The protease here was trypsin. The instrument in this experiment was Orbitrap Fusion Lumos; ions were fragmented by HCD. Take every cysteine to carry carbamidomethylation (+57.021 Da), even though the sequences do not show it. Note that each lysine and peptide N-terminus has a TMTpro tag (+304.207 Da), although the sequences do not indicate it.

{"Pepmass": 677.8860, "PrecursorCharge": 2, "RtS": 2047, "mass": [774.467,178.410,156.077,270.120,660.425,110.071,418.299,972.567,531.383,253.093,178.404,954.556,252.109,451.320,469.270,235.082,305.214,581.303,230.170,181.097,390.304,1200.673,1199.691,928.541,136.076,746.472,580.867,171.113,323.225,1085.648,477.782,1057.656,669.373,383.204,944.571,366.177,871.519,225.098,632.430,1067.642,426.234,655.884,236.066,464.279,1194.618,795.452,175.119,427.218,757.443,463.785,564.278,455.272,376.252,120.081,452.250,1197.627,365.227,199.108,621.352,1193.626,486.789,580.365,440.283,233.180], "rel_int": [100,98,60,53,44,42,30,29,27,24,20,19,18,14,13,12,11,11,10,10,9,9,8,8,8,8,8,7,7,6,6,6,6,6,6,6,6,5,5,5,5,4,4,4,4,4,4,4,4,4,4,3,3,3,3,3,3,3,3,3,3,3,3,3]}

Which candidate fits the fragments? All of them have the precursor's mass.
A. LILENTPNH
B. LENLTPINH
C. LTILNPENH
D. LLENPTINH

Best fit: D

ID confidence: almost certain
Fragment ions:
  110.071 imm H
  156.077 y1
  171.113 PT-CO internal
  181.097 PT-H2O internal
  199.108 PT internal
  252.109 y2-H2O
  253.093 y2-NH3
  270.120 y2
  305.214 whole tag
  366.177 y3-NH3
  383.204 y3
  390.304 a1
  418.299 b1
  426.234 NPTI internal
  531.383 b2
  564.278 y5-NH3
  581.303 y5
  632.430 a3
  660.425 b3
  669.373 precursor-NH3(2+)
  746.472 a4
  757.443 b4-NH3
  774.467 b4
  871.519 b5
  944.571 a6
  954.556 b6-H2O
  972.567 b6
  1057.656 a7
  1067.642 b7-H2O
  1085.648 b7
  1199.691 b8